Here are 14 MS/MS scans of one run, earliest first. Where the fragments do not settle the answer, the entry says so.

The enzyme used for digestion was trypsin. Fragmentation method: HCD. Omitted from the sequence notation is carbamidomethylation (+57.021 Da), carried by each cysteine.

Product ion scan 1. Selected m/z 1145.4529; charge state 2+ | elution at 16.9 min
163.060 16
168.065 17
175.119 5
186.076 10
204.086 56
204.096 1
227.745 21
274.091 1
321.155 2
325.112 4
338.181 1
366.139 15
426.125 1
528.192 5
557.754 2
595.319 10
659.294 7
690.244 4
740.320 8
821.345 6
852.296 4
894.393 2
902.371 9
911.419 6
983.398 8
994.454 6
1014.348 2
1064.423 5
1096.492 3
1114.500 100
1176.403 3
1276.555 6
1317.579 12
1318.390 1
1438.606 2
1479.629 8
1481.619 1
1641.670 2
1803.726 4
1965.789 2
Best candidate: SN(HexNAc2Hex6)DSGIYR - 0.90
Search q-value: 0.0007
Identified fragments: 1114.500 [Y1+]; 204.086 [HexNAc oxonium]; 168.065 [HexNAc-2H2O oxonium]; 366.139 [HexHexNAc oxonium]; 1317.579 [Y2+]; 186.076 [HexNAc-H2O oxonium]; 595.319 [y5+]; 902.371 [Y5++]; 740.320 [Y3++]; 1479.629 [Y3+]; 659.294 [Y2++]; 821.345 [Y4++]; 911.419 [Y0+]; 528.192 [Hex2HexNAc oxonium]; 175.119 [y1+]; 1803.726 [Y5+]; 321.155 [y2-NH3+]; 557.754 [Y1++]; 1641.670 [Y4+]; 338.181 [y2+]

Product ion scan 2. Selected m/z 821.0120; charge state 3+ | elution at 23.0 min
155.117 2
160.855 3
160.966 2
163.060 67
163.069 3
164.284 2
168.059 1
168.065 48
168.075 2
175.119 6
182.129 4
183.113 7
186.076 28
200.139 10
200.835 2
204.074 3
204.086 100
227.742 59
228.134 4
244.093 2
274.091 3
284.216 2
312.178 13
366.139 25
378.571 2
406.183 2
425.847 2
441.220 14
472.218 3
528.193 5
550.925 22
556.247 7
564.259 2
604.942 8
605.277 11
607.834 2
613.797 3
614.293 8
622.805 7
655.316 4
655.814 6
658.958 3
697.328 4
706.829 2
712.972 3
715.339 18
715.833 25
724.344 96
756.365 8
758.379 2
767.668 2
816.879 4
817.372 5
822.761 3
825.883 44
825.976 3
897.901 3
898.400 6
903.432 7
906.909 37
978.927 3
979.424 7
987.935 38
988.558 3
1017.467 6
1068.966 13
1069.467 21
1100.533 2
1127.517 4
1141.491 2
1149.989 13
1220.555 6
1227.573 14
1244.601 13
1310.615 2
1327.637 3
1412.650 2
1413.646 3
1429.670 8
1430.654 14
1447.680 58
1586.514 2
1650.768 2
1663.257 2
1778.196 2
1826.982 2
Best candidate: QVN(HexNAc2Hex5)FTVDEHR - 0.90
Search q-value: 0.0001
Identified fragments: 204.086 [HexNAc oxonium]; 724.344 [Y1++]; 1447.680 [Y1+]; 168.065 [HexNAc-2H2O oxonium]; 825.883 [Y2++]; 987.935 [Y4++]; 906.909 [Y3++]; 186.076 [HexNAc-H2O oxonium]; 366.139 [HexHexNAc oxonium]; 550.925 [Y2+++]; 1069.467 [Y5++ isotope]; 441.220 [y3+]; 1068.966 [Y5++]; 312.178 [y2+]; 1244.601 [Y0+]; 605.277 [Y3+++ isotope]; 200.139 [a2+]; 756.365 [y6+]; 604.942 [Y3+++]; 556.247 [y4+]; 903.432 [y7+]; 622.805 [Y0++]; 1017.467 [y8+]; 175.119 [y1+]; 528.193 [Hex2HexNAc oxonium]; 655.316 [y5+]; 228.134 [b2+]; 712.972 [Y5+++]; 472.218 [b4-NH3+]; 658.958 [Y4+++]; 1650.768 [Y2+]

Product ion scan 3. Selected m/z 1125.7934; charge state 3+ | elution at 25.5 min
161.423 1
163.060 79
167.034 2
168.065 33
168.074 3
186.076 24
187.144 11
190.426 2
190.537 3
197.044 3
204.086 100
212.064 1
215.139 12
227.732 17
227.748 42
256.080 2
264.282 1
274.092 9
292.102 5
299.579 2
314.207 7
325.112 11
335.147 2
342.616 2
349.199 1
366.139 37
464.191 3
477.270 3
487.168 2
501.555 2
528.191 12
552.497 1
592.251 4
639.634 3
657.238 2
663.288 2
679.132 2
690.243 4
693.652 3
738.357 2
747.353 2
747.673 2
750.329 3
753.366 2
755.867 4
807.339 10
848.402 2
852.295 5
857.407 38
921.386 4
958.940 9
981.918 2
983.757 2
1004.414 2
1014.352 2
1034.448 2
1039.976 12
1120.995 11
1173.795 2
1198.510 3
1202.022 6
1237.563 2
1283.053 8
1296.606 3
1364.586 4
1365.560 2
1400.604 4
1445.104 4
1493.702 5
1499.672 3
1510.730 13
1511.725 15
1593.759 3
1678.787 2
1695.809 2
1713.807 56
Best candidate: TIVYLNGSAQECR with an N-glycan of about 1865 Da, composition not settled - 0.90
Identified fragments: 204.086 [HexNAc oxonium]; 1713.807 [Y1+]; 857.407 [Y1++]; 366.139 [HexHexNAc oxonium]; 168.065 [HexNAc-2H2O oxonium]; 186.076 [HexNAc-H2O oxonium]; 1511.725 [Y0+ isotope]; 1510.730 [Y0+]; 215.139 [b2+]; 1039.976 [Y3++]; 528.191 [Hex2HexNAc oxonium]; 187.144 [a2+]; 1120.995 [Y4++]; 807.339 [y7+]; 958.940 [Y2++]; 314.207 [b3+]; 1202.022 [Y5++]; 921.386 [y8+]; 755.867 [Y0++]; 592.251 [y4+]; 1296.606 [y11+]; 477.270 [b4+]; 464.191 [y3+]; 639.634 [Y2+++]; 693.652 [Y3+++]; 663.288 [y5+]; 335.147 [y2+]; 747.673 [Y4+++]

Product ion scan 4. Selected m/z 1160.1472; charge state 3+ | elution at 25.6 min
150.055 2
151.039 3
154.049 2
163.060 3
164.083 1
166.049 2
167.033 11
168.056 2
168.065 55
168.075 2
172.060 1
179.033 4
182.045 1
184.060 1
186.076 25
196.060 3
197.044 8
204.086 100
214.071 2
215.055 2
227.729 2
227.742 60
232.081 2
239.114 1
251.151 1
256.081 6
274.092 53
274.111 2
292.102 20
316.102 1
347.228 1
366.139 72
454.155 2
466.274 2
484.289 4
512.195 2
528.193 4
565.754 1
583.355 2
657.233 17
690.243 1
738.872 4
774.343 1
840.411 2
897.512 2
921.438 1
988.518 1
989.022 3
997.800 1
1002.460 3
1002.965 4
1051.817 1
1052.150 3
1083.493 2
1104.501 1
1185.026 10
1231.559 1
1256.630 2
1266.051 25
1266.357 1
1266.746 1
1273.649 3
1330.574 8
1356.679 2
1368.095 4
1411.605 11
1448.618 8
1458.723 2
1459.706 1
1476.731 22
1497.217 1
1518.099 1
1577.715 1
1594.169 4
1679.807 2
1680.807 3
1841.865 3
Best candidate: FNDTNVVHTVK with an N-glycan of about 2205 Da, composition not settled - 0.90
Identified fragments: 204.086 [HexNAc oxonium]; 366.139 [HexHexNAc oxonium]; 168.065 [HexNAc-2H2O oxonium]; 274.092 [NeuAc-H2O oxonium]; 186.076 [HexNAc-H2O oxonium]; 1476.731 [Y1+]; 292.102 [NeuAc oxonium]; 657.233 [HexHexNAcNeuAc oxonium]; 528.193 [Hex2HexNAc oxonium]; 1002.965 [Y4++ isotope]; 738.872 [Y1++]; 484.289 [y4+]; 1841.865 [Y3+]; 1273.649 [Y0+]; 1680.807 [Y2+ isotope]; 1002.460 [Y4++]; 583.355 [y5+]; 1679.807 [Y2+]; 840.411 [Y2++]; 466.274 [y4-H2O+]; 1083.493 [Y5++]; 897.512 [y8+]; 347.228 [y3+]; 921.438 [Y3++]; 239.114 [int. HT]

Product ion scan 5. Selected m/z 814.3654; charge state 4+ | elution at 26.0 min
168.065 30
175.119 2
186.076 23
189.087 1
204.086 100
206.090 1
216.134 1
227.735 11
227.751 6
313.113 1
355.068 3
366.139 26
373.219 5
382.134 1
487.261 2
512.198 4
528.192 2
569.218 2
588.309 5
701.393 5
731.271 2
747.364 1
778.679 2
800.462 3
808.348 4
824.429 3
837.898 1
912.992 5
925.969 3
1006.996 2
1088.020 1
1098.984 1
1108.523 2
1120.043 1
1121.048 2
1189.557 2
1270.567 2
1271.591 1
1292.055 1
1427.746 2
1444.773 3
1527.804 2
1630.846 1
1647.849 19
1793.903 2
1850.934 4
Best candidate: AN(HexNAc5Hex4Fuc1)STGTLVITNPTR - 0.90
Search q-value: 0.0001
Identified fragments: 204.086 [HexNAc oxonium]; 168.065 [HexNAc-2H2O oxonium]; 366.139 [HexHexNAc oxonium]; 186.076 [HexNAc-H2O oxonium]; 1647.849 [Y1+]; 373.219 [y3+]; 588.309 [y5+]; 701.393 [y6+]; 1850.934 [Y2+]; 512.198 [HexHexNAcFuc oxonium]; 925.969 [Y2++]; 824.429 [Y1++]; 1444.773 [Y0+]; 800.462 [y7+]; 487.261 [y4+]; 528.192 [Hex2HexNAc oxonium]; 1006.996 [Y3++]; 175.119 [y1+]; 1793.903 [Y1+Fuc+]; 1088.020 [Y4++]; 189.087 [int. ST]

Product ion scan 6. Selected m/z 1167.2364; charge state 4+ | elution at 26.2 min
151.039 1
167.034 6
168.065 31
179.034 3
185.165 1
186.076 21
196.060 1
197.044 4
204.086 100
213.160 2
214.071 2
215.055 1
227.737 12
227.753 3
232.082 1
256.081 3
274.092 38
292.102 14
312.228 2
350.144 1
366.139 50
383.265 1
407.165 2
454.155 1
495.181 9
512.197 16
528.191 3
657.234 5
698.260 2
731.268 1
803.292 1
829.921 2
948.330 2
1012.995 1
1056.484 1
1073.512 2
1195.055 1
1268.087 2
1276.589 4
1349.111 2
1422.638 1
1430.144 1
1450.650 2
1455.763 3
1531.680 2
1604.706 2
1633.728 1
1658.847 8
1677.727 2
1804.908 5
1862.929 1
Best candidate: VLVAPPSEEAN(HexNAc6Hex6Fuc1NeuAc3)TTK - 0.90
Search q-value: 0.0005
Identified fragments: 204.086 [HexNAc oxonium]; 366.139 [HexHexNAc oxonium]; 274.092 [NeuAc-H2O oxonium]; 168.065 [HexNAc-2H2O oxonium]; 186.076 [HexNAc-H2O oxonium]; 512.197 [HexHexNAcFuc oxonium]; 292.102 [NeuAc oxonium]; 1658.847 [Y1+]; 657.234 [HexHexNAcNeuAc oxonium]; 1804.908 [Y1+Fuc+]; 1455.763 [Y0+]; 528.191 [Hex2HexNAc oxonium]; 1073.512 [y10+]; 312.228 [b3+]; 213.160 [b2+]; 829.921 [Y1++]; 1056.484 [y10-NH3+]; 383.265 [b4+]; 185.165 [a2+]

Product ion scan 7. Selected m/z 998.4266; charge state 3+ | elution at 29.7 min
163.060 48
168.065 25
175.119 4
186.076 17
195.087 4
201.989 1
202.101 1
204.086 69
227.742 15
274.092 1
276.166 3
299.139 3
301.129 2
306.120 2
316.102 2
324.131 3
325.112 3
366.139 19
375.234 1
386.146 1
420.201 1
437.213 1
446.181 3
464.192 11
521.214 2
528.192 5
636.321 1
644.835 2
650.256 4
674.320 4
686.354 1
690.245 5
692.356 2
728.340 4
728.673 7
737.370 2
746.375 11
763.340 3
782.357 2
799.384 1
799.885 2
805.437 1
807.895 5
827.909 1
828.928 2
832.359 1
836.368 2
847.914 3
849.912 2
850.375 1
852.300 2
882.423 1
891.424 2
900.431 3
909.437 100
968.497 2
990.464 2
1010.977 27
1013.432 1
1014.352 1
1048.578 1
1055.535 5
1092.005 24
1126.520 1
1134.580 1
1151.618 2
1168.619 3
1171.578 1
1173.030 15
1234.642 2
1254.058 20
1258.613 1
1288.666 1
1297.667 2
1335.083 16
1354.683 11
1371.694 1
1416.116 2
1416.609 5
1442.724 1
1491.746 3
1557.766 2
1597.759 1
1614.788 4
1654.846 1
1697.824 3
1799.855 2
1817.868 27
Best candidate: YYHGELSYLN(HexNAc2Hex6)VTR - 0.90
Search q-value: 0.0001
Identified fragments: 909.437 [Y1++]; 204.086 [HexNAc oxonium]; 1817.868 [Y1+]; 1010.977 [Y2++]; 168.065 [HexNAc-2H2O oxonium]; 1092.005 [Y3++]; 1254.058 [Y5++]; 366.139 [HexHexNAc oxonium]; 186.076 [HexNAc-H2O oxonium]; 1173.030 [Y4++]; 464.192 [b3+]; 728.673 [Y3+++ isotope]; 528.192 [Hex2HexNAc oxonium]; 807.895 [Y0++]; 728.340 [Y3+++]; 650.256 [b5+]; 195.087 [int. HG]; 1614.788 [Y0+]; 674.320 [Y2+++]; 175.119 [y1+]; 299.139 [a2+]; 276.166 [y2+]; 446.181 [b3-H2O+]; 324.131 [int. HGE]; 763.340 [b6+]; 782.357 [Y4+++]; 521.214 [b4+]; 836.368 [Y5+++]; 301.129 [int. YH]; 306.120 [int. HGE-H2O]; 644.835 [y11++]; 437.213 [int. HGEL]; 1126.520 [b9+]; 850.375 [b7+]; 1134.580 [y10-NH3+]; 375.234 [y3+]; 1013.432 [b8+]; 1288.666 [y11+]; 636.321 [y11-NH3++]; 832.359 [b7-H2O+]

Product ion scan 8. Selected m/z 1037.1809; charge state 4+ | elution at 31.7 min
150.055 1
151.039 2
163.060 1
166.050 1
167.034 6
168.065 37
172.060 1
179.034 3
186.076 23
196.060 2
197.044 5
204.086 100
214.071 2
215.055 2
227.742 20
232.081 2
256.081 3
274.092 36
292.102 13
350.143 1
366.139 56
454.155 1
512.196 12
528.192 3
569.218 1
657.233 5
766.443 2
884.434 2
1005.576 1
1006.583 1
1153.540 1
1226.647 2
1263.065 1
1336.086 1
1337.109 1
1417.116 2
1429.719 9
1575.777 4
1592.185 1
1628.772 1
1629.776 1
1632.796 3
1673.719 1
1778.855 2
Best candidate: unassigned

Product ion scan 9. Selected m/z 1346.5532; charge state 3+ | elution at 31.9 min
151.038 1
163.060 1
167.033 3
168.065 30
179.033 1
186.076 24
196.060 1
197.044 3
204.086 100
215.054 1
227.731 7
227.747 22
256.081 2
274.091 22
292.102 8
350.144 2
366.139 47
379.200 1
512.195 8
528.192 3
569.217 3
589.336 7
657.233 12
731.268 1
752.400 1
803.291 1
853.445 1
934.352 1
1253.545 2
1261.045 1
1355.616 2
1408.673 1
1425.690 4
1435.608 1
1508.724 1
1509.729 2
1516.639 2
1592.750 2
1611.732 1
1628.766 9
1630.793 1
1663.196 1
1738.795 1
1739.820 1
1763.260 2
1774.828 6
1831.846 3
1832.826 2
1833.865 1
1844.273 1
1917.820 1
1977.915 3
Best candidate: NESLETYPLTMK, glycosylated (about 2612 Da of glycan, composition uncertain) - 0.90
Identified fragments: 204.086 [HexNAc oxonium]; 366.139 [HexHexNAc oxonium]; 168.065 [HexNAc-2H2O oxonium]; 186.076 [HexNAc-H2O oxonium]; 274.091 [NeuAc-H2O oxonium]; 657.233 [HexHexNAcNeuAc oxonium]; 1628.766 [Y1+]; 292.102 [NeuAc oxonium]; 512.195 [HexHexNAcFuc oxonium]; 589.336 [y5+]; 1774.828 [Y1+Fuc+]; 1425.690 [Y0+]; 1831.846 [Y2+]; 528.192 [Hex2HexNAc oxonium]; 1977.915 [Y2+Fuc+]; 752.400 [y6+]; 379.200 [y3+]; 853.445 [y7+]

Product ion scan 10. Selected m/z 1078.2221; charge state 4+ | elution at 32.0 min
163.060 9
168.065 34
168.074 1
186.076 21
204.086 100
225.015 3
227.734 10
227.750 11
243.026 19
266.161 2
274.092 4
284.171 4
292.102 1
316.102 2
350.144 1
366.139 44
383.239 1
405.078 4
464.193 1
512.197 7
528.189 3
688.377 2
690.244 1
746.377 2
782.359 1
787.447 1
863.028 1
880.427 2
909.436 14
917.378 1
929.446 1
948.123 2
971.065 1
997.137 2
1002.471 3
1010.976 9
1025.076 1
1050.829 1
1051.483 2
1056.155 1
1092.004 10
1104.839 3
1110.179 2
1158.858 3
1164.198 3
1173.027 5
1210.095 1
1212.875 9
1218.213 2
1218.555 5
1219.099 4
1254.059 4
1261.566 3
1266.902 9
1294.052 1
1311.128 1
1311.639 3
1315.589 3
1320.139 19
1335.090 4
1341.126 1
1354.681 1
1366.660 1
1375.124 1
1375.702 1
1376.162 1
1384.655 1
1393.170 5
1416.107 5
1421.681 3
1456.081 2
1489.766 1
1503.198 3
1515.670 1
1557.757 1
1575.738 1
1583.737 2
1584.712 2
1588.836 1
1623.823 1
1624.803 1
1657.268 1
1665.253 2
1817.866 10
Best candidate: FQNSSFHVNSETGTLVFSAVHK, glycosylated (about 1874 Da of glycan, composition uncertain) - 0.90
Identified fragments: 204.086 [HexNAc oxonium]; 366.139 [HexHexNAc oxonium]; 168.065 [HexNAc-2H2O oxonium]; 186.076 [HexNAc-H2O oxonium]; 1320.139 [Y1++]; 512.197 [HexHexNAcFuc oxonium]; 1393.170 [Y1+Fuc++]; 284.171 [y2+]; 528.189 [Hex2HexNAc oxonium]; 1421.681 [Y2++]; 1110.179 [Y5+++]; 1583.737 [Y4++]; 880.427 [Y1+++]; 266.161 [y2-H2O+]; 688.377 [y6+]; 948.123 [Y2+++]; 1489.766 [y14+]; 1056.155 [Y4+++]; 1588.836 [y15+]; 383.239 [y3+]; 787.447 [y7+]

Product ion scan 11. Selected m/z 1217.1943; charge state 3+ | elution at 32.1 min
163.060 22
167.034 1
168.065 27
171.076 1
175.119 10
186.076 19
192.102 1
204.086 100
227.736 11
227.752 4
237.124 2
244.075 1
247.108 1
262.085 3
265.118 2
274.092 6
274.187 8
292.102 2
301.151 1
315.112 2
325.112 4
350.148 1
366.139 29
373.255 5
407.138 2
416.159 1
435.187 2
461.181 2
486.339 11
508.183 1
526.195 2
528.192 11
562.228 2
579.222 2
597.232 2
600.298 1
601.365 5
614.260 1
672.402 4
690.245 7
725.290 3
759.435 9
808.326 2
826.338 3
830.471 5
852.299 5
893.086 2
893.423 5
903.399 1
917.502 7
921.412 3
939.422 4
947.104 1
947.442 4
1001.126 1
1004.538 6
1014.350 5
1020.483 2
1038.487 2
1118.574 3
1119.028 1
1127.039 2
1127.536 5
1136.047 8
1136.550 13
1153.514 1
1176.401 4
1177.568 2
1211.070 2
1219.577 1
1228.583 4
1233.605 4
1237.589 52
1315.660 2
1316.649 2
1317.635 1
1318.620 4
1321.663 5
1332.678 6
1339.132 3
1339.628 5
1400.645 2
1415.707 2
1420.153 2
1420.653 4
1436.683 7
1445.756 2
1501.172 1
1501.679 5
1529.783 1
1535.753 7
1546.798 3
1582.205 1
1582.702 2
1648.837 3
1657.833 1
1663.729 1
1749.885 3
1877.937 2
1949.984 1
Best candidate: YTCTAQTIVDNSSASADLVVR carrying about 1378 Da of N-glycan of unsettled composition - 0.90
Identified fragments: 204.086 [HexNAc oxonium]; 1237.589 [Y1++]; 366.139 [HexHexNAc oxonium]; 168.065 [HexNAc-2H2O oxonium]; 186.076 [HexNAc-H2O oxonium]; 1136.550 [Y0++ isotope]; 528.192 [Hex2HexNAc oxonium]; 486.339 [y4+]; 175.119 [y1+]; 759.435 [y7+]; 1136.047 [Y0++]; 274.187 [y2+]; 917.502 [y9+]; 1004.538 [y10+]; 1332.678 [y13+]; 1339.628 [Y2++ isotope]; 893.423 [Y2+++ isotope]; 830.471 [y8+]; 373.255 [y3+]; 601.365 [y5+]; 1501.679 [Y4++ isotope]; 672.402 [y6+]; 1420.653 [Y3++ isotope]; 939.422 [b8+]; 1233.605 [y12+]; 947.442 [Y3+++ isotope]; 921.412 [b8-H2O+]; 1118.574 [y11+]; 725.290 [b6+]; 262.085 [int. TC]; 1339.132 [Y2++]; 826.338 [b7+]; 1546.798 [y15+]; 1038.487 [b9+]; 1582.702 [Y5++ isotope]; 407.138 [b3-H2O+]; 808.326 [b7-H2O+]; 597.232 [b5+]; 237.124 [a2+]; 1445.756 [y14+]; 1420.153 [Y3++]; 893.086 [Y2+++]; 265.118 [b2+]; 579.222 [b5-H2O+]; 526.195 [b4+]; 1020.483 [b9-H2O+]; 461.181 [int. CTAQ]; 508.183 [b4-H2O+]; 1153.514 [b10+]; 244.075 [int. TC-H2O]; 1501.172 [Y4++]; 1529.783 [y15-NH3+]; 1001.126 [Y4+++]; 301.151 [int. TAQ]; 947.104 [Y3+++]; 1657.833 [y16-NH3+]; 247.108 [b2-H2O+]; 1582.205 [Y5++]

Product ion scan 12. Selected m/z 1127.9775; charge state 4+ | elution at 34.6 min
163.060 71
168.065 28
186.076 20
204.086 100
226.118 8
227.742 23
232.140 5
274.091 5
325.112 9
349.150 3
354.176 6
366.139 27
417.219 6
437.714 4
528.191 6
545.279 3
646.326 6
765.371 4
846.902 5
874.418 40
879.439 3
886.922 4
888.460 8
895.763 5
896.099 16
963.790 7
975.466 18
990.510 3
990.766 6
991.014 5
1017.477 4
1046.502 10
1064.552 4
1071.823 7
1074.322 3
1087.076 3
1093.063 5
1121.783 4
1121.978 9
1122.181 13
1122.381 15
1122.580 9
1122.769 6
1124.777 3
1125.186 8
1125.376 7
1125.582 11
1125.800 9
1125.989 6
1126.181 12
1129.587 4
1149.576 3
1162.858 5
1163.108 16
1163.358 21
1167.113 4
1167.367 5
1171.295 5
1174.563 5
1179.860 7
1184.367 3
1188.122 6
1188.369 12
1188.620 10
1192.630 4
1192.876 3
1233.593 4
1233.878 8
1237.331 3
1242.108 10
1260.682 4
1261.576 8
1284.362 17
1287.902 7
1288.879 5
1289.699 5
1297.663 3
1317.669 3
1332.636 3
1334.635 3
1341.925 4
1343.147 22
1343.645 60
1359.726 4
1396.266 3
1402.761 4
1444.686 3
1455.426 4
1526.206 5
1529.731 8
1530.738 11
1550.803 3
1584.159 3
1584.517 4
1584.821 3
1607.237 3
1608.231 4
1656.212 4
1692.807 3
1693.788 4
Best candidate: AN(HexNAc2Hex10)YSLQIYPDESHYFHSVALK - 0.90
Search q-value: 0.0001
Identified fragments: 204.086 [HexNAc oxonium]; 1343.645 [Y1++ isotope]; 168.065 [HexNAc-2H2O oxonium]; 366.139 [HexHexNAc oxonium]; 1343.147 [Y1++]; 186.076 [HexNAc-H2O oxonium]; 1530.738 [y13+ isotope]; 1188.620 [y10+]; 1529.731 [y13+]; 528.191 [Hex2HexNAc oxonium]; 846.902 [y14++]; 895.763 [Y1+++]; 765.371 [y13++]; 1017.477 [Y3+++]; 1317.669 [y11+]; 1444.686 [Y2++]; 1692.807 [y14+]; 349.150 [b3+]

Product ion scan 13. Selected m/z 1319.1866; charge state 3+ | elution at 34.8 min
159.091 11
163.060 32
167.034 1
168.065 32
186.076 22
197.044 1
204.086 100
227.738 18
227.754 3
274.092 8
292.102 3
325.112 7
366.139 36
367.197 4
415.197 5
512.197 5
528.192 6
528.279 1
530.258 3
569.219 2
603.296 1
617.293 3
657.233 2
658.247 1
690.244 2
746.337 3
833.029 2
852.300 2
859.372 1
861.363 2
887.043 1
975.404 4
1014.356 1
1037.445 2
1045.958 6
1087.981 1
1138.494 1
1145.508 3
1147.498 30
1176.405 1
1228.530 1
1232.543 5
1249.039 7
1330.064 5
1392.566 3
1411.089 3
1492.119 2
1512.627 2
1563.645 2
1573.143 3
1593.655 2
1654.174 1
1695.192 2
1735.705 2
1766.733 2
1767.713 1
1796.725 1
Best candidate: LDWLGNCSGLNDESYGYK plus an N-glycan near 1865 Da; its composition is open - 0.90
Identified fragments: 204.086 [HexNAc oxonium]; 366.139 [HexHexNAc oxonium]; 168.065 [HexNAc-2H2O oxonium]; 1147.498 [Y1++]; 186.076 [HexNAc-H2O oxonium]; 159.091 [immonium W]; 1249.039 [Y2++]; 528.192 [Hex2HexNAc oxonium]; 1045.958 [Y0++]; 415.197 [b3+]; 1330.064 [Y3++]; 1232.543 [y11+]; 367.197 [y3+]; 975.404 [y8+]; 617.293 [y5+]; 1145.508 [y10+]; 1392.566 [y12+]; 1411.089 [Y4++]; 746.337 [y6+]; 530.258 [y4+]; 1492.119 [Y5++]; 1563.645 [y14+]; 861.363 [y7+]; 833.029 [Y2+++]; 887.043 [Y3+++]; 859.372 [b7+]; 528.279 [b4+]

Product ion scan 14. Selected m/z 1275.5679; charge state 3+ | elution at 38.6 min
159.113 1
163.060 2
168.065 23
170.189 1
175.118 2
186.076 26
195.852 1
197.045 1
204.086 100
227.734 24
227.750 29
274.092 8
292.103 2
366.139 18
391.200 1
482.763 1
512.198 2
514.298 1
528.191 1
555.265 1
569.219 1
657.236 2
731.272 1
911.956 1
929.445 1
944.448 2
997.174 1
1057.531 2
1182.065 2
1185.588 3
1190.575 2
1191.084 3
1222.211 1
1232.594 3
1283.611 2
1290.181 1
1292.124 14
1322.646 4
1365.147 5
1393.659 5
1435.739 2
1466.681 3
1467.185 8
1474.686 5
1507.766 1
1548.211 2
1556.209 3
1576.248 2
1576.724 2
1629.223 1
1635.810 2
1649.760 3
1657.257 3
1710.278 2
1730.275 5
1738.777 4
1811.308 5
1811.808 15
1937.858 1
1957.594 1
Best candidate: SGNATQSVEALHQLASSYFVDR plus an N-glycan near 1445 Da; its composition is open - 0.90
Identified fragments: 204.086 [HexNAc oxonium]; 186.076 [HexNAc-H2O oxonium]; 168.065 [HexNAc-2H2O oxonium]; 366.139 [HexHexNAc oxonium]; 1292.124 [Y1++]; 1467.185 [Y2+Fuc++ isotope]; 1393.659 [Y2++]; 1365.147 [Y1+Fuc++]; 1474.686 [Y3++]; 1322.646 [y11+]; 1466.681 [Y2+Fuc++]; 1191.084 [Y0++ isotope]; 1185.588 [y10+]; 944.448 [y8+]; 512.198 [HexHexNAcFuc oxonium]; 1057.531 [y9+]; 1435.739 [y12+]; 175.118 [y1+]; 1635.810 [y14+]; 1190.575 [Y0++]; 528.191 [Hex2HexNAc oxonium]; 929.445 [Y2+++]